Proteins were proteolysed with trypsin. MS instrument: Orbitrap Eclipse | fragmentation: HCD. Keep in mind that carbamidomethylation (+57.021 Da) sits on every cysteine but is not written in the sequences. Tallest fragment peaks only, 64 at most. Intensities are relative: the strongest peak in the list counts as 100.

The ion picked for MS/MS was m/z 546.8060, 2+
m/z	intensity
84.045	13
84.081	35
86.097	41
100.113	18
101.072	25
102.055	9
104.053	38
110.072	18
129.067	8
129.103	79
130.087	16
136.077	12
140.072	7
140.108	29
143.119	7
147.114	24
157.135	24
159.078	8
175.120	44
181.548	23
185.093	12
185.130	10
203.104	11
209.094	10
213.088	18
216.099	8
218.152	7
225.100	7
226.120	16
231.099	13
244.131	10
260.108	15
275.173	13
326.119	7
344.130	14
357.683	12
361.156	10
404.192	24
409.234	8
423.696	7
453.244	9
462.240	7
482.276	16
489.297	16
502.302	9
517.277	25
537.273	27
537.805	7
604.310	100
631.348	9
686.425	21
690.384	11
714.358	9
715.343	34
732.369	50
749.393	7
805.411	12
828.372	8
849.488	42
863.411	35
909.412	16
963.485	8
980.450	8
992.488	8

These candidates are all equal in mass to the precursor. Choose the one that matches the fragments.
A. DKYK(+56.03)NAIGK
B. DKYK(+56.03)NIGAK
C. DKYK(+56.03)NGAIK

B. b and y ion matches: 6 for A, 8 for B and 6 for C.

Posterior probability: 90%
Fragment matches: 147.11: y1 +K | 218.15: y2 +A | 275.17: y3 +G | 502.30: y5 +NI | 686.43: y6 +K(+56.03) | 849.49: y7 +Y | 489.30: y8++ +K | 244.13: b2 +DK | 129.10: y1-H2O | 130.09: y1-NH3 | 226.12: b2-H2O | 537.81: prec-H2O++ | 84.08: imm K-NH3 | 86.10: imm L/I | 136.08: imm Y